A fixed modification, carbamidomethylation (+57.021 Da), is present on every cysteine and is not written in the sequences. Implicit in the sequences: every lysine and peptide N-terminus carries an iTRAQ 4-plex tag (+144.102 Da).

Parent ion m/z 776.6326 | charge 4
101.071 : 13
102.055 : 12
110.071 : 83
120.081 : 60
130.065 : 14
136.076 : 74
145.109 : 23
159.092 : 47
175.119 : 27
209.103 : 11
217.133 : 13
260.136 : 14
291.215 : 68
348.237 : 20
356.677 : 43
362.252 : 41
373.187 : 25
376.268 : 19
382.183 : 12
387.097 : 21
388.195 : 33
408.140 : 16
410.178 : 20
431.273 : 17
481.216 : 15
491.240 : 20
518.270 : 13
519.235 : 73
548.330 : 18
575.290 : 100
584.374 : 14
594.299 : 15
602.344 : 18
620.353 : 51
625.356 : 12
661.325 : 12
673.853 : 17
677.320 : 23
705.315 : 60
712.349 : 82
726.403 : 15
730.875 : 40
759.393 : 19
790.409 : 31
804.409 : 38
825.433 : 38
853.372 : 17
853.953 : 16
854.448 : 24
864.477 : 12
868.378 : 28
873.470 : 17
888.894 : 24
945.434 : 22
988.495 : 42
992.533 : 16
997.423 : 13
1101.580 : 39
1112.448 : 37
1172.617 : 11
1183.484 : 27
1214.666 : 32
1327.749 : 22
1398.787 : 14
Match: DQMWYEDALASNHAIILYLHGNAGTR, probability 0.99
Formula: C135[13C]3H207N38[15N]O41S | Calculated monoisotopic mass: 3102.5103 Da | Share of listed intensity explained: 61% | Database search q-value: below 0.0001 | Observed mass: 3102.501 Da
Annotation:
| m/z | ion |
|---|---|
| 575.29 | y6 |
| 110.07 | imm(H) |
| 712.35 | y7 |
| 136.08 | imm(Y) |
| 519.24 | b3 |
| 705.32 | b4 |
| 159.09 | imm(W) |
| 356.68 | y7++ |
| 988.50 | y9 |
| 1101.58 | y10 |
| 825.43 | y8 |
| 1112.45 | b7 |
| 388.20 | b2 |
| 1214.67 | y11 |
| 868.38 | b5 |
| 175.12 | y1 |
| 1183.48 | b8 |
| 888.89 | b14++ |
| 145.11 | cleaved tag |
| 677.32 | a4 |
| 945.43 | b15++ |
| 1327.75 | y12 |
| 410.18 | internal ASNH |
| 491.24 | a3 |
| 853.37 | b13++ |
| 408.14 | internal YED |
| 1398.79 | y13 |
| 260.14 | b1 |
| 518.27 | y5 |
| 997.42 | b6 |
| 101.07 | imm(Q) |
| 102.06 | imm(E) |
| 209.10 | internal HA |

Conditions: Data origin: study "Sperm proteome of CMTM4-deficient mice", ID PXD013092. This one is from Mus musculus. Experimental condition: material: sperm; itraq mix: Cmtm4 knockout and wild type. Protein cleavage by trypsin. Spectra from Q Exactive.